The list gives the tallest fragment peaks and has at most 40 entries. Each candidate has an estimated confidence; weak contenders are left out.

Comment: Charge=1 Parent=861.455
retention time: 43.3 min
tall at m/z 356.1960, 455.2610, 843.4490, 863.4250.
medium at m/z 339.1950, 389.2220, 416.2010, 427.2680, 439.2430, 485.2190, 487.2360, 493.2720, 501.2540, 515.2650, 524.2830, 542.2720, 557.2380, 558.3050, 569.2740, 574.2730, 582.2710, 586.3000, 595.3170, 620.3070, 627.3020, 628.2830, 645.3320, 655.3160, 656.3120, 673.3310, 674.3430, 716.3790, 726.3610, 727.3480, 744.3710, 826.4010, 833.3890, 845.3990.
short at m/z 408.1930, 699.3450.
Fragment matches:
mz,ion
455.2610,b5+
356.1960,b4+
673.3310,b7+
744.3710,b8+
586.3000,b6+
726.3610,b8-H2O+
569.2740,b6-NH3+
656.3120,b7-NH3+
427.2680,a5+
620.3070,y6+
645.3320,a7+
416.2010,int. ANVM
727.3480,b8-NH3+
674.3430,b7+ M+1
655.3160,b7-H2O+
716.3790,a8+
558.3050,a6+
Peptide call: AVANVMSAV - 99%
Modifications: none; Molecular formula: C36H64N10O12S; Calculated mass: 860.4426 Da; Explained intensity: 49%; Bond coverage: 6 of 8; From protein: Cytochrome P450 1B1 (CYP1B1, Q16678); Taxon: Homo sapiens; Stretches of unproven order: A1-A3

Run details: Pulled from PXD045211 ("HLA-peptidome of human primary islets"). Sampled organism(s): Homo sapiens. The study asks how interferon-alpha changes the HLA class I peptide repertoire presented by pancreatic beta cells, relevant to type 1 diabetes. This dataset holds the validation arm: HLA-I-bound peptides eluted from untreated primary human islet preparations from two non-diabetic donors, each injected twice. Conditions of this sample: material: pancreatic islets; clinical group: non-diabetic donor; treatment: none (untreated); extract: HLA class I-bound peptides (W6/32 immunoprecipitation). The samples were not digested with a protease. Mass spectrometer: timsTOF SCP.